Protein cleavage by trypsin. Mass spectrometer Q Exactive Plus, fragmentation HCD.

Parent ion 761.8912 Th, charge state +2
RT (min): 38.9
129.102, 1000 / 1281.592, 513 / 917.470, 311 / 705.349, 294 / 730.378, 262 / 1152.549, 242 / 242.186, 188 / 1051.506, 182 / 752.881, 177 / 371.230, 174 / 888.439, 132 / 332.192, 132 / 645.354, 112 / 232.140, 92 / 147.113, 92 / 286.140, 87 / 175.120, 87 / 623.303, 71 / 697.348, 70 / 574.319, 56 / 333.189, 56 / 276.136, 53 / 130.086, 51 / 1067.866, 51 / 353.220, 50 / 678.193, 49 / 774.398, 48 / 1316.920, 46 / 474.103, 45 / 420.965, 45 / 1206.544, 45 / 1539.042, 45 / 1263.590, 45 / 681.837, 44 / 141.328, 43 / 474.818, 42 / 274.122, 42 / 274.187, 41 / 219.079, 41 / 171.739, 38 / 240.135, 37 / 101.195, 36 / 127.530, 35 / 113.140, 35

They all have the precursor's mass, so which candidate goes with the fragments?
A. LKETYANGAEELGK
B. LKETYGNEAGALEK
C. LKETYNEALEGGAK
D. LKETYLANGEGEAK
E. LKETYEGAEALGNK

Best fit: C

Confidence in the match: 99%
Fragment ions: [(147.11, "y1+"), (332.19, "y4+"), (574.32, "y6+"), (645.35, "y7+"), (774.40, "y8+"), (888.44, "y9+"), (1051.51, "y10+"), (1152.55, "y11+"), (1281.59, "y12+"), (705.35, "y13++"), (242.19, "b2+"), (371.23, "b3+"), (129.10, "y1-H2O+"), (130.09, "y1-NH3+"), (1263.59, "y12-H2O+"), (353.22, "b3-H2O+"), (752.88, "precursor-H2O++")]